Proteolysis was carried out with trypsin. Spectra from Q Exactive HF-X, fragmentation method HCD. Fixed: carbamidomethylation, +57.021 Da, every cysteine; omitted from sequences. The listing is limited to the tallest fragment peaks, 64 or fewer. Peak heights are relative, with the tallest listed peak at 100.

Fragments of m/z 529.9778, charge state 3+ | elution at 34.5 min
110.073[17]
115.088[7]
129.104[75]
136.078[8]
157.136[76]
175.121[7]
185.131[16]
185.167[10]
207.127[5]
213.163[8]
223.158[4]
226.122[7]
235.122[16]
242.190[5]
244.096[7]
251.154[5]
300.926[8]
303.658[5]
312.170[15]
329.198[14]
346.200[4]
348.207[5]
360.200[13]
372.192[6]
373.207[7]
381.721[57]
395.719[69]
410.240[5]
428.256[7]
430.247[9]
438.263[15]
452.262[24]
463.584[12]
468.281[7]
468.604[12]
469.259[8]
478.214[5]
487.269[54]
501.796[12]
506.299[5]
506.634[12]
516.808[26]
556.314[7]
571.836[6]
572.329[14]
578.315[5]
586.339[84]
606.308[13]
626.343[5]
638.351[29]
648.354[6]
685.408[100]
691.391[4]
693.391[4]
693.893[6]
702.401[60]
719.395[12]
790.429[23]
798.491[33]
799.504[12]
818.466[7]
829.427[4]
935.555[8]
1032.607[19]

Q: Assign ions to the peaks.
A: 110.073 [imm(H)], 157.136 [a2], 175.121 [y1], 185.131 [b2], 185.167 [internal IV-CO], 207.127 [internal PH-CO], 213.163 [internal IV], 223.158 [internal HI-CO], 226.122 [internal QP], 235.122 [internal PH], 242.190 [internal LK], 244.096 [internal DQ], 251.154 [internal HI], 312.170 [y3-NH3], 329.198 [y3], 348.207 [internal PHI], 372.192 [internal KDQ], 395.719 [b7^2], 428.256 [b4], 430.247 [y4], 452.262 [b8^2], 468.281 [y9^2], 468.604 [y13^3], 469.259 [y5-H2O], 478.214 [internal DQPH], 487.269 [y5], 501.796 [b9^2], 506.299 [y14^3], 516.808 [y10^2], 556.314 [b5], 571.836 [y11-H2O^2], 572.329 [y11-NH3^2], 586.339 [y6], 638.351 [y12^2], 685.408 [y7], 693.391 [y13-H2O^2], 693.893 [y13-NH3^2], 702.401 [y13^2], 790.429 [b7], 798.491 [y8], 935.555 [y9], 1032.607 [y10]

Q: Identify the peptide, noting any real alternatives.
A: ALKDQPHIVVGTPGR
Reliability: high